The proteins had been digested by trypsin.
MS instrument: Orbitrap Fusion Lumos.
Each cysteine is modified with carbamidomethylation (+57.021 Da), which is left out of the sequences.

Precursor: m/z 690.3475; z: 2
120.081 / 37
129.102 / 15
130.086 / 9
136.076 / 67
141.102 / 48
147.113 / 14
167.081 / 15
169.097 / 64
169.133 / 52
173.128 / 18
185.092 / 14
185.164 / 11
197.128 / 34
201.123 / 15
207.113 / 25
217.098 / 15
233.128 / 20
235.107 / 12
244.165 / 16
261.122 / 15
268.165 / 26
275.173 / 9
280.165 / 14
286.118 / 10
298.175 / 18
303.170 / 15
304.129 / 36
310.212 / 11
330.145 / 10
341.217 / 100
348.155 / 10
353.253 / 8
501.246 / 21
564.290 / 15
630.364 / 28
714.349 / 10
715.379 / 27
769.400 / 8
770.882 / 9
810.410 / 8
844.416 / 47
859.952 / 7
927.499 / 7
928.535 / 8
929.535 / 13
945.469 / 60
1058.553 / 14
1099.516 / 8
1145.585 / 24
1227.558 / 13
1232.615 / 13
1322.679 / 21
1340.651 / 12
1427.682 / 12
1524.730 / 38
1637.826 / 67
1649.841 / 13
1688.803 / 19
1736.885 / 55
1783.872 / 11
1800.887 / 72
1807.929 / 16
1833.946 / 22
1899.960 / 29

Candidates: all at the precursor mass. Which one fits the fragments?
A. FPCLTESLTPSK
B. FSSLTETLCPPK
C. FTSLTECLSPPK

Choose B, FSSLTETLCPPK. Matched b and y ions stand at 2 for A, 11 for B and 4 for C.

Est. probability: 0.99
Matched peaks: 147.113 is y1, 244.165 is y2, 341.217 is y3, 501.246 is y4, 715.379 is y6, 844.416 is y7, 945.469 is y8, 1058.553 is y9, 1145.585 is y10, 1232.615 is y11, 235.107 is b2, 129.102 is y1-18, 130.086 is y1-17, 564.290 is y10-18^2+, 217.098 is b2-18, 304.129 is b3-18, 207.113 is a2, 120.081 is imm. F